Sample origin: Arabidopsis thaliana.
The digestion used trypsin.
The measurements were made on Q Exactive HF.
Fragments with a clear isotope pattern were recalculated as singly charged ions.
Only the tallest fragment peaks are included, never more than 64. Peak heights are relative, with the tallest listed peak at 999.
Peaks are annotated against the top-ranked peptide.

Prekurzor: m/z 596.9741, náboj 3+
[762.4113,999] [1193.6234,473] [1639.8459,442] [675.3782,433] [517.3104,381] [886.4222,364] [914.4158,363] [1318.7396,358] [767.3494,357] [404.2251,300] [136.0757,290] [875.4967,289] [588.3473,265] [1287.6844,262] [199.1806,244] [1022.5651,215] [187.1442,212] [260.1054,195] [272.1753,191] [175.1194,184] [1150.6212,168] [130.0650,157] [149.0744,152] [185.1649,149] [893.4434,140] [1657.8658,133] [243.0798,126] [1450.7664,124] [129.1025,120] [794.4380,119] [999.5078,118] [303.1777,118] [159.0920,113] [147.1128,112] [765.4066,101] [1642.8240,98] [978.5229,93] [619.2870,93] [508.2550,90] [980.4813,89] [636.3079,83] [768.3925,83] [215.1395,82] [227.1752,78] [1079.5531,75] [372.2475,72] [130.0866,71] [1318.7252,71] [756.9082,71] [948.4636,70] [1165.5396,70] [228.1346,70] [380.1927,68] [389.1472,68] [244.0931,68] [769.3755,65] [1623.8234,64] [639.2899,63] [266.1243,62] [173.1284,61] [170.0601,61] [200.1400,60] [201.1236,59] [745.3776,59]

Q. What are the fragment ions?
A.
173.1284 → int(LS-CO)
175.1194 → y1
187.1442 → int(LT-CO)
201.1236 → int(LS)
215.1395 → int(LT)
243.0798 → b2-NH3
260.1054 → b2
266.1243 → int(HQ)
303.1777 → y2
380.1927 → int(EIH)
389.1472 → b3
404.2251 → y3
508.2550 → int(QEIH)
517.3104 → y4
588.3473 → y5
639.2899 → b5
675.3782 → y6
745.3776 → y7-NH3
762.4113 → y7
765.4066 → y13^2
767.3494 → b6
875.4967 → y8
886.4222 → a7
914.4158 → b7
1022.5651 → y9
1150.6212 → y10
1287.6844 → y11
1639.8459 → y14-H2O
1657.8658 → y14

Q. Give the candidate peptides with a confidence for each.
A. MQEIHQFLSSALTQR
Probability correct: 0.99

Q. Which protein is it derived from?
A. Protein ELC-like (ELCL, Q9FFY6), residues 8 to 22.

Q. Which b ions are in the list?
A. b2, b3, b5, b6 and b7.

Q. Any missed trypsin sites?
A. No site was missed.